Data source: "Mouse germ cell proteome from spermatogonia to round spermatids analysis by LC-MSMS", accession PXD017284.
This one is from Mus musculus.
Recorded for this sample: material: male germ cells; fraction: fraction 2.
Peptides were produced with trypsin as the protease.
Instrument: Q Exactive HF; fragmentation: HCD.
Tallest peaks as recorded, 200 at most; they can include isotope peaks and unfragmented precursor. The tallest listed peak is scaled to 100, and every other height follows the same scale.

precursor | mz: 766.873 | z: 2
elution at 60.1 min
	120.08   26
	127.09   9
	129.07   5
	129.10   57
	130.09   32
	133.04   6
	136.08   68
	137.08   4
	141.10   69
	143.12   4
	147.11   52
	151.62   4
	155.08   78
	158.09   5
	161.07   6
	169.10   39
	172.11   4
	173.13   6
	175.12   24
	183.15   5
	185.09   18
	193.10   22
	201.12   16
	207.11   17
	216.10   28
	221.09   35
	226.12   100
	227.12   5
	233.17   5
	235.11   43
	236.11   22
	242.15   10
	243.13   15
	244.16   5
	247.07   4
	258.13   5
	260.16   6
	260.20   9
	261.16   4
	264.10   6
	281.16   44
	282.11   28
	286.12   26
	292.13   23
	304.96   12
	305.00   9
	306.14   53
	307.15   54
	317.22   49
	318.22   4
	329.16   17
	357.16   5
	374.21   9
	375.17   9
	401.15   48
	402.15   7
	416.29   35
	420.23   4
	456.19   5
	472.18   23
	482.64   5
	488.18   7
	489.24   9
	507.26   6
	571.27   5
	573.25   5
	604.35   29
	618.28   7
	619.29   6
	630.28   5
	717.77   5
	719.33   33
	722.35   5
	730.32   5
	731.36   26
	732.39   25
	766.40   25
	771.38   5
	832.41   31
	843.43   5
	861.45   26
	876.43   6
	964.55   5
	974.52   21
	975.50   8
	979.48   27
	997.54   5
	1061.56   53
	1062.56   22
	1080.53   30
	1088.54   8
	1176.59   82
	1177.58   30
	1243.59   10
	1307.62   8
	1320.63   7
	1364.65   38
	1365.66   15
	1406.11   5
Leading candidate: APGMN(deam)SLEQGMVGLK, 99%
Mods: deamidation on N5
Elemental formula: C64H109N17O22S2
Cleavages seen: 11 of 14
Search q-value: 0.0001
Species: Mus musculus
Measured neutral mass: 1531.731 Da
Order not fixed by the main ion series: E8-M11
Fragment matches: b3 226.12; y11 1176.59; a2 141.10; y1-18 129.10; y10 1061.56; y1 147.11; y3 317.22; int(PGMN(deam)) 401.15; b2 169.10; y13 1364.65; y4 416.29; y1-17 130.09; y11+i 1177.58; y14^2 731.36; y8 861.45; int(PGM) 286.12; b5 472.18; y9 974.52; a4 329.16; y13+i 1365.66; y2 260.20; y12 1307.62; int(PGMN(deam)S) 488.18; int(PGMN(deam))+i 402.15; y8-18 843.43; b4 357.16; b3+i 227.12; y14-18^2 722.35; y3+i 318.22